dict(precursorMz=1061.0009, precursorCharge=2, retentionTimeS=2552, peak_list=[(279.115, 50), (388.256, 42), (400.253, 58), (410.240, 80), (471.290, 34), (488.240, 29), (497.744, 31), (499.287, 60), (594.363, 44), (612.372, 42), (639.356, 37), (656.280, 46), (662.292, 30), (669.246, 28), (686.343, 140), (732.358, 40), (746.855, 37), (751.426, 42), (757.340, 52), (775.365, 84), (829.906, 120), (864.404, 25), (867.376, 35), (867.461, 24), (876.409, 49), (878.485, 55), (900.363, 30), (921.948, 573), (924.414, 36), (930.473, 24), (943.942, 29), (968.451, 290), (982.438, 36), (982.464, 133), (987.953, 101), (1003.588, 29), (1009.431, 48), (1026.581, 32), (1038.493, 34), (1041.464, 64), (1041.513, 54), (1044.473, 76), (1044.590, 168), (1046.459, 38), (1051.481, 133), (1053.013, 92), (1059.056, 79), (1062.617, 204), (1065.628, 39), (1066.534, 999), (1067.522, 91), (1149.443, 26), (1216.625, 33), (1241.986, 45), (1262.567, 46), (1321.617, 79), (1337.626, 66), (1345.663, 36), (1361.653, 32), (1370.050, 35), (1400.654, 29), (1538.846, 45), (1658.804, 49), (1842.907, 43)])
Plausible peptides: {"FMPSPTDEEAHQLSYLQK": "good, 90%"}
Modifications: none
Formula: C94H141N23O31S
Calculated monoisotopic mass: 2119.9885 Da
Precursor error: -0.6 ppm
Matched intensity: 22%
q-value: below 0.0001
Precursor neutral mass: 2119.987 Da
Labelled peaks: 388.26 -> y3, 751.43 -> y6, 1216.63 -> y10, 1345.66 -> y11, 1658.80 -> y14, 829.91 -> y14(2+), 1842.91 -> y16, 921.95 -> y16(2+), 279.12 -> b2, 867.38 -> b15(2+), 987.95 -> b17(2+), 864.40 -> y15-H2O(2+)

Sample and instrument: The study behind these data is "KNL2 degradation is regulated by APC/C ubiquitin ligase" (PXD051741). Organism(s): Arabidopsis thaliana. Recorded for this sample: extract: IgG bead affinity purification, in-gel tryptic digest. Cleavage enzyme: trypsin. Mass spectrometer used: maXis.